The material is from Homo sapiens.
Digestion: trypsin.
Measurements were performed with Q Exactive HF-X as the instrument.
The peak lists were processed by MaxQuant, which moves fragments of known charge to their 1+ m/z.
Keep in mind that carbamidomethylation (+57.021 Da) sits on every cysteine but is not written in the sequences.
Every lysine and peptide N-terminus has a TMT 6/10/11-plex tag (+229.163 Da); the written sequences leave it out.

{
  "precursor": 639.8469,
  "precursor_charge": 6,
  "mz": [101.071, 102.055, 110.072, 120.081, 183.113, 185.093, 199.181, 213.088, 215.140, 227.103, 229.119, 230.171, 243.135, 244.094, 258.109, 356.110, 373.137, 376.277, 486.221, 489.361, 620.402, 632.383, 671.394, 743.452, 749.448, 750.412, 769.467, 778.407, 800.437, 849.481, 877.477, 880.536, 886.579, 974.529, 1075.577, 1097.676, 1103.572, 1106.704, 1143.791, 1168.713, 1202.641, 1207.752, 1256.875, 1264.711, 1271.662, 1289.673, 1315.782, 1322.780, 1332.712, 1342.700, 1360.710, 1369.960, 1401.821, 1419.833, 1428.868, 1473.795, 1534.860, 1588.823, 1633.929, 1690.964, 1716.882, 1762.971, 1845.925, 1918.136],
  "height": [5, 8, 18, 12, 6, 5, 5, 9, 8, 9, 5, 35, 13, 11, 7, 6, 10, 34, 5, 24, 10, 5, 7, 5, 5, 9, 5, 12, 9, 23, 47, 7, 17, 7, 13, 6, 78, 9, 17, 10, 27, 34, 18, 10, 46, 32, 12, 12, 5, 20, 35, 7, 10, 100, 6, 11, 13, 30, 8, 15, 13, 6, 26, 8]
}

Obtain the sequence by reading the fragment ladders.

For the precursor at m/z 639.8469 in charge state 6+, the neutral mass is 3833.038 Da.

y series, C-terminal end first, starting from the mass of water plus a proton (19.018):
y1 376.277: +357.259 = K(+229.16)
y2 489.361: +113.084 = L/I
y3 620.402: +131.041 = M
y4 749.448: +129.046 = E
y5 1106.704: +357.256 = K(+229.16)
y6 1207.752: +101.048 = T
y7 1322.780: +115.028 = D
y8 1419.833: +97.053 = P
y9 1534.860: +115.027 = D
y10 1633.929: +99.069 = V
y11 1762.971: +129.042 = E
Whole peptide (MH+) minus the last y ion: 2071.07 = an unread stretch

From a start of one proton (1.007), the b ions read from the N-terminal end:
b? 778.407: +777.400 = an unread stretch
b? 877.477: +99.070 = V
b? 974.529: +97.052 = P
b? 1103.572: +129.043 = E
b? 1202.641: +99.069 = V
b? 1289.673: +87.032 = S
b? 1360.710: +71.037 = A
b? 1473.795: +113.085 = L/I
b? 1588.823: +115.028 = D
b? 1716.882: +128.059 = Q
b? 1845.925: +129.043 = E

Between the cleavages of b 1845.925 and y 1762.971, by the precursor mass: 226.16 = tentatively L/I + L/I

Sequence with mass gaps: <gap 777.400>VPEVSALDQE<gap 226.16>EVDPDTKEMLK. Leu and Ile weigh the same, so both are written L.

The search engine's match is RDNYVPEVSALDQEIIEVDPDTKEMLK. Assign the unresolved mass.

- [TMT6plex]-RDNY: calculated 777.397, observed 777.400
- II: calculated 226.168, observed 226.16
The whole peptide comes to 3833.038 Da, against 3833.038 measured.

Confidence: secure
Marked peaks:
| m/z | ion |
|---|---|
| 1419.833 | y8 |
| 1103.572 | b7 |
| 877.477 | b5 |
| 1271.662 | b9-H2O |
| 1360.710 | b10 |
| 230.171 | whole tag |
| 1207.752 | y6 |
| 376.277 | y1 |
| 1289.673 | b9 |
| 1588.823 | b12 |
| 1202.641 | b8 |
| 1845.925 | b14 |
| 489.361 | y2 |
| 849.481 | a5 |
| 1342.700 | b10-H2O |
| 1075.577 | a7 |
| 1534.860 | y9 |
| 243.135 | internal-EI |
| 1716.882 | b13 |
| 778.407 | b4 |
| 1322.780 | y7 |
| 244.094 | internal-DQ |
| 1473.795 | b11 |
| 1401.821 | y8-H2O |
| 373.137 | internal-DQE |
| 620.402 | y3 |
| 800.437 | internal-PDTKE |
| 227.103 | internal-PE |
| 213.088 | internal-DP |
| 1106.704 | y5 |
| 750.412 | a4 |
| 102.055 | Imm-E |
| 1633.929 | y10 |
| 215.140 | internal-EI-CO |
| 258.109 | internal-QE |
| 974.529 | b6 |
| 671.394 | internal-PDTK |
| 1762.971 | y11 |
| 486.221 | internal-LDQE |
| 749.448 | y4 |
| 1332.712 | a10 |
| 185.093 | internal-DP-CO |
| 229.119 | internal-EV |
| 101.071 | Imm-Q |